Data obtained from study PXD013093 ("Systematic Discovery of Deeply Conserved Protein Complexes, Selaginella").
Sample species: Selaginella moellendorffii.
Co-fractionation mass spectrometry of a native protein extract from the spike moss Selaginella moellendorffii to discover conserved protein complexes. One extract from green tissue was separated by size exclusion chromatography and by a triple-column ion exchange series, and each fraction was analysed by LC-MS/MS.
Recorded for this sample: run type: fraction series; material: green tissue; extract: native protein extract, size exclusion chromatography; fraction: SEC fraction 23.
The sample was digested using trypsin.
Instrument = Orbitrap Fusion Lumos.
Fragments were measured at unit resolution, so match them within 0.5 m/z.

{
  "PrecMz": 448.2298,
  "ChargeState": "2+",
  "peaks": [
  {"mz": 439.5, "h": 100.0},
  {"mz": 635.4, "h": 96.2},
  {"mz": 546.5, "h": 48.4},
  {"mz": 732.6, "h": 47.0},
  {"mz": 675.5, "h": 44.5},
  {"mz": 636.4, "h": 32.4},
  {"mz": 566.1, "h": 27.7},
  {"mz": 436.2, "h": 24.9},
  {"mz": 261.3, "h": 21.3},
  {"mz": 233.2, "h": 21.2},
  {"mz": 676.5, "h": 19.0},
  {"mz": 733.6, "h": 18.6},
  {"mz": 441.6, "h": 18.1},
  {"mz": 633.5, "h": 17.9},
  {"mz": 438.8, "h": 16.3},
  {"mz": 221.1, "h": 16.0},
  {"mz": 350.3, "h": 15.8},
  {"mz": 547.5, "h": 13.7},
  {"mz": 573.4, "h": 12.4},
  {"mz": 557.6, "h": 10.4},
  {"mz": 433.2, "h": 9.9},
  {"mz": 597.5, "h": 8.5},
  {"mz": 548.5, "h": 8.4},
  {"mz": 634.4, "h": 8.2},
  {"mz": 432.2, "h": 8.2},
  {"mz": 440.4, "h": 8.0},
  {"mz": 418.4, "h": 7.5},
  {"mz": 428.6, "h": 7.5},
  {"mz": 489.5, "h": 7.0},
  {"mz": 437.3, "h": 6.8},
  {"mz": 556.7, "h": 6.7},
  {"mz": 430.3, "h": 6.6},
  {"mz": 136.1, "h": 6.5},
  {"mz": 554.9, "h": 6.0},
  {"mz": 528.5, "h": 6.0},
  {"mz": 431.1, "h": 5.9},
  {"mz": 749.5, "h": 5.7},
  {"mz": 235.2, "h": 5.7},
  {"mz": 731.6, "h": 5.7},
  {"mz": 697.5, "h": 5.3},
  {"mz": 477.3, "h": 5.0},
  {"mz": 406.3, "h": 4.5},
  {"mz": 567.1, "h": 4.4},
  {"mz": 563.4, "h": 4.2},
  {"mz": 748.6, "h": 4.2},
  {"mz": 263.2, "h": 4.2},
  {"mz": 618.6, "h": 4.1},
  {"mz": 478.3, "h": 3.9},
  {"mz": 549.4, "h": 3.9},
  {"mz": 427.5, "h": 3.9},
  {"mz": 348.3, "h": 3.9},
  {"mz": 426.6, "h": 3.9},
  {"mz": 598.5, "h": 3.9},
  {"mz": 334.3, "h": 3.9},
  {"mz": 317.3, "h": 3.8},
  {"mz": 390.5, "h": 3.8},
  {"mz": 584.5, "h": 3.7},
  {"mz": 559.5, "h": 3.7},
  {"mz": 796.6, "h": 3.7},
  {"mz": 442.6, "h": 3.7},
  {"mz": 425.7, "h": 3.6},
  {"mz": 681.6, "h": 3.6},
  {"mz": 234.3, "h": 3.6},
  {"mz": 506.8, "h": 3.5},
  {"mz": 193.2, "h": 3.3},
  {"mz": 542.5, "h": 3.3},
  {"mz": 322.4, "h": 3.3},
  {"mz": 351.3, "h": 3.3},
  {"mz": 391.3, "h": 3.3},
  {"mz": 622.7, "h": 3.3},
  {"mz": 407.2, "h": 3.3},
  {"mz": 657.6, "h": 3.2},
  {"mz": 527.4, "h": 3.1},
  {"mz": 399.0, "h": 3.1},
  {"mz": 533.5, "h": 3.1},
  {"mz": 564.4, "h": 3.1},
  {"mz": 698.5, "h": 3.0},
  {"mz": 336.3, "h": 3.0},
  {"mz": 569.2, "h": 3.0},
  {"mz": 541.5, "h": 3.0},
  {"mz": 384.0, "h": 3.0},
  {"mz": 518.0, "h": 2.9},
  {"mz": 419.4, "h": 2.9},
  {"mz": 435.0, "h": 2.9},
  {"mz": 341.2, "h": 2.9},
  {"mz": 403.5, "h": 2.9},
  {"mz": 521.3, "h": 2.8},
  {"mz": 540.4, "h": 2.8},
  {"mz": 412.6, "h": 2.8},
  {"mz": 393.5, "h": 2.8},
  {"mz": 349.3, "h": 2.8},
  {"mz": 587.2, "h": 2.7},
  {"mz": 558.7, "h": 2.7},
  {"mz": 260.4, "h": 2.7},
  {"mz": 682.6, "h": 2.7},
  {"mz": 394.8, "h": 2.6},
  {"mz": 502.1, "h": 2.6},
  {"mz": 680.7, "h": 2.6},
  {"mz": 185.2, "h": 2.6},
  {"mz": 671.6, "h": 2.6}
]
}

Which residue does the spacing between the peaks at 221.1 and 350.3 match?
That is a gap of 129.2, so it matches glutamate (E) (residue mass 129.0).

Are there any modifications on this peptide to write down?
No, none to report.

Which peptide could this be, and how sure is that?
  YGEGATGLK: 0.99

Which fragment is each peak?
260.4 = y2, 317.3 = y3, 418.4 = y4, 489.5 = y5, 546.5 = y6, 675.5 = y7, 732.6 = y8, 221.1 = b2, 350.3 = b3, 749.5 = b8, 528.5 = y6-H2O, 731.6 = b8-H2O, 439.5 = parent-H2O^2+, 351.3 = b3 13C, 419.4 = y4 13C, 547.5 = y6 13C, 676.5 = y7 13C, 733.6 = y8 13C